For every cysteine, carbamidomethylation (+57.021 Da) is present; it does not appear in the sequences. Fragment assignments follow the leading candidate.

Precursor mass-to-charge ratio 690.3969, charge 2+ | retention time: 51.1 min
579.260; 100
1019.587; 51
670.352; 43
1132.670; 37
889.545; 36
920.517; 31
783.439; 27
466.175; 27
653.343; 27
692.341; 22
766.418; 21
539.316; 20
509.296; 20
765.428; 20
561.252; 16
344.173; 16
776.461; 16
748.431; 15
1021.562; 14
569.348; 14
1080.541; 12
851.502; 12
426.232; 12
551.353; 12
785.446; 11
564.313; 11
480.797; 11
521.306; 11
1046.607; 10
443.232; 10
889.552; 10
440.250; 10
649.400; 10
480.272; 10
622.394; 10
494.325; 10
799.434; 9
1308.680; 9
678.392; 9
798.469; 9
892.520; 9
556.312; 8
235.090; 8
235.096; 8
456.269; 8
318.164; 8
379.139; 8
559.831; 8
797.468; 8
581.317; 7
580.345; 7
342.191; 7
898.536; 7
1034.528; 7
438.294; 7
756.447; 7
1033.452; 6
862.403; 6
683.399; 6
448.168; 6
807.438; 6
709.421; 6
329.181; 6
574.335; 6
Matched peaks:
798.469  y9
440.250  b5
807.438  b10
920.517  b11
1019.587  b12
1132.670  b13
851.502  y10-H2O
564.313  b7-H2O
892.520  a11
Peptide call: TAAPVAAGPALVLASA (90%)
PTMs: none
Elemental formula: C62H106N16O19
Monoisotopic mass: 1378.7820 Da
Precursor error: -2.0 ppm
Intensity explained: 19%
Cleavages seen: 6 of 15
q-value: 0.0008
Protein: dTTP/UTP pyrophosphatase (CCNA_02427, A0A0H3CAF3)
Protein positions: 5-20
Protein's organism: Caulobacter vibrioides
Order not fixed by the main ion series: T1-V5, G8-A10, A14-A16

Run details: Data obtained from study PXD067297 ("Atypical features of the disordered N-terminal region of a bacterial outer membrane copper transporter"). The analysed material came from Caulobacter vibrioides NA1000. Periplasmic/OM extraction with Zwittergent, FASP digestion with trypsin or trypsin/Glu-C, nanoElute C18 column, timsTOF Pro PASEF, Mascot search. Sample details: strain: NA1000; medium: PYE. Protein digestion was performed with trypsin. Instrument: timsTOF Pro.